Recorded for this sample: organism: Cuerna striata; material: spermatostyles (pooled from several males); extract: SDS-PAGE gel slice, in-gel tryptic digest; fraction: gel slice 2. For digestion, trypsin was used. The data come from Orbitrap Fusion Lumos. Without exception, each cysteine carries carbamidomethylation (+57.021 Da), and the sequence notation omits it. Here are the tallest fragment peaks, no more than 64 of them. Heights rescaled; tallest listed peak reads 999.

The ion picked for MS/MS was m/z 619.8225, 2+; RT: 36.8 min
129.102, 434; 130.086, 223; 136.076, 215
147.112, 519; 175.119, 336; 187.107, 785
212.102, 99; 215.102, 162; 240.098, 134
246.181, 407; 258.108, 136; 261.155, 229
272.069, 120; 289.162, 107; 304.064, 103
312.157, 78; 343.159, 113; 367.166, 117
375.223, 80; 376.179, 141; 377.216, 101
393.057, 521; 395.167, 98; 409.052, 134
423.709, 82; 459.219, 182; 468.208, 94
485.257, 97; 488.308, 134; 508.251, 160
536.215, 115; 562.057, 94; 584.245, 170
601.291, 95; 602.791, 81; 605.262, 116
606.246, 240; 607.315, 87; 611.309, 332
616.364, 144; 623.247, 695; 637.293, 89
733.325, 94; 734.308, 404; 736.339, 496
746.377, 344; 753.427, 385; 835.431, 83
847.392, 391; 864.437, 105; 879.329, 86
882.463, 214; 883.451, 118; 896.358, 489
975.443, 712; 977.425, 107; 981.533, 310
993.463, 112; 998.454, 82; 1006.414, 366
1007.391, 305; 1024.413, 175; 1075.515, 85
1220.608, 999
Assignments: 147.112 y1; 246.181 y2; 375.223 y3; 488.308 y4; 616.364 y5; 753.427 y6; 377.216 y6^2+; 882.463 y7; 981.533 y8; 258.108 b2; 993.463 b8; 129.102 y1-H2O; 130.086 y1-NH3; 240.098 b2-H2O; 468.208 b4-H2O; 605.262 b5-H2O; 606.246 b5-NH3; 733.325 b6-H2O; 734.308 b6-NH3; 367.166 b6-H2O^2+; 847.392 b7-NH3; 423.709 b7-H2O^2+; 975.443 b8-H2O; 611.309 precursor-NH3^2+; 395.167 int. EHQ; 508.251 int. EHQL
Candidate sequences:
1) QEVEHQLEVK	0.99
Calculated mass: 1237.6303 Da | Precursor error: +0.1 ppm | Share of listed intensity explained: 42% | Neutral mass: 1237.630 Da
Apparently also in the isolation window: DVQCISCDNK (2+), giving 215.102 b2; 261.155 y2; 343.159 b3; 376.179 y3; 536.215 y4; 623.247 y5; 896.358 y7; 1024.413 y8